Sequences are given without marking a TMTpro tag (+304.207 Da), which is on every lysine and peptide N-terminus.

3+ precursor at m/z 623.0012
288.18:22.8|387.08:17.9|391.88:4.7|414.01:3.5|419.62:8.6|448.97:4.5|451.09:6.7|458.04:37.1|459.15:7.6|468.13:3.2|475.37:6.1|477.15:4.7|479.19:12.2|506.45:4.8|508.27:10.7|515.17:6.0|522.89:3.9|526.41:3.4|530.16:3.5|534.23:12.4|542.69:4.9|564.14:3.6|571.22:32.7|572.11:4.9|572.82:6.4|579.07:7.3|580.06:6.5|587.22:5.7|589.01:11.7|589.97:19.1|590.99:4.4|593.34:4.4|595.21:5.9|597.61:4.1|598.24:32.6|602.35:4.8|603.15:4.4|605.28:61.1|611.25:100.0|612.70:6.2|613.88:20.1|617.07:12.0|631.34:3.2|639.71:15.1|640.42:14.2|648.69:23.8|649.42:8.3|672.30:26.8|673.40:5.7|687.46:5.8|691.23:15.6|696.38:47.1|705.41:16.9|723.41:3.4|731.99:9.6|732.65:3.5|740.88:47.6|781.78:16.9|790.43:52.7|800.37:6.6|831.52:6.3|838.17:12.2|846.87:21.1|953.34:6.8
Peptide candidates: {"SSPDFDNQTLAVLR": "confident, 99%"}
Molecular formula: C75[13C]7H132N20[15N]2O27; Theoretical neutral mass: 1865.9808 Da; Mass error: +0.5 ppm; Matched intensity: 56%; Bonds covered: 11 of 13; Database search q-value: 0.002; Precursor neutral mass: 1865.982 Da; Order not shown by the fragments: S1-S2, P3-D4
Annotation:
288.18: y2
387.08: y3
571.22: y5
672.30: y6
800.37: y7
515.17: y9++
479.19: b2
691.23: b4
419.62: b5++
953.34: b6
534.23: b7++
598.24: b8++
648.69: b9++
705.41: b10++
740.88: b11++
790.43: b12++
846.87: b13++
639.71: b9-H2O++
696.38: b10-H2O++
731.99: b11-H2O++
451.09: a2
458.04: y4 or y8++
589.01: y10++ or b8-H2O++
617.07: precursor-H2O+++
572.11: y5 iso1
673.40: y6 iso1

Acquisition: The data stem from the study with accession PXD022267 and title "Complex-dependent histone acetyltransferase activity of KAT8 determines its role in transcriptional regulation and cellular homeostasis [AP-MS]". Sample organism: Homo sapiens. Protein digestion was performed with trypsin. Spectra were recorded on Orbitrap Fusion Lumos using CID fragmentation. MS2 resolution: low (0.5 m/z tolerance).